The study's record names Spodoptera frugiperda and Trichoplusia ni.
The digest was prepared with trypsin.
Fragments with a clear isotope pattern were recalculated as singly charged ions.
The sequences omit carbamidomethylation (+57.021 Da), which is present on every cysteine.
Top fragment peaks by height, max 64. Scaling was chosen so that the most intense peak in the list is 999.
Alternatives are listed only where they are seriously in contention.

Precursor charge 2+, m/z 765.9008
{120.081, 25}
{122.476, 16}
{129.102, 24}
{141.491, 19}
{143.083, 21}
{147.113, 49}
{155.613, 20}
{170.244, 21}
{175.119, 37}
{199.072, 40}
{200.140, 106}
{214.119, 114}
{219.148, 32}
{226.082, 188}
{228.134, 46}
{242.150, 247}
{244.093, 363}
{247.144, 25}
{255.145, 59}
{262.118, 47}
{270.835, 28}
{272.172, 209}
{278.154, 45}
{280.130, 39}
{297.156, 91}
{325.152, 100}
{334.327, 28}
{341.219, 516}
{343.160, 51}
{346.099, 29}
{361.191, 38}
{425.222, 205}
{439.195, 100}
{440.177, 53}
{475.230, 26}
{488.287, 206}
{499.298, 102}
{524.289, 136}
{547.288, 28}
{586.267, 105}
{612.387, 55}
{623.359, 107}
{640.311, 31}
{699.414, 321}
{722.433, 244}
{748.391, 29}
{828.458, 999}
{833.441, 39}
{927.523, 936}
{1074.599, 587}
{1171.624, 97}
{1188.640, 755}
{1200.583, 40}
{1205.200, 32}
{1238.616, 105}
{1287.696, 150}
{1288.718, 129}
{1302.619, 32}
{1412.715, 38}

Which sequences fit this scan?
ENVNFVESLNLPR (0.99)

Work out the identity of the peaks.
| m/z | ion |
|---|---|
| 120.081 | imm F |
| 175.119 | y1 |
| 200.140 | LN-CO internal |
| 214.119 | NV internal |
| 219.148 | FV-CO internal |
| 226.082 | b2-H2O |
| 228.134 | LN internal |
| 244.093 | b2 |
| 247.144 | FV internal |
| 255.145 | y2-NH3 |
| 262.118 | NF internal |
| 272.172 | y2 |
| 325.152 | b3-H2O |
| 341.219 | LNL internal |
| 343.160 | b3 |
| 439.195 | b4-H2O |
| 440.177 | b4-NH3 |
| 475.230 | NVNF internal |
| 499.298 | y4 |
| 586.267 | b5-H2O |
| 612.387 | y5 |
| 699.414 | y6 |
| 828.458 | y7 |
| 927.523 | y8 |
| 1074.599 | y9 |
| 1171.624 | y10-NH3 |
| 1188.640 | y10 |
| 1287.696 | y11 |

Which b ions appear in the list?
b2 and b3.

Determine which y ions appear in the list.
y1, y2, y4, y5, y6, y7, y8, y9, y10 and y11.

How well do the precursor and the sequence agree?
The error is +2.1 ppm relative to the theoretical m/z of 765.8992.

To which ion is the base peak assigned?
Ion y7 is the peak at m/z 828.458: the last 7 residues (ESLNLPR), charge 1+.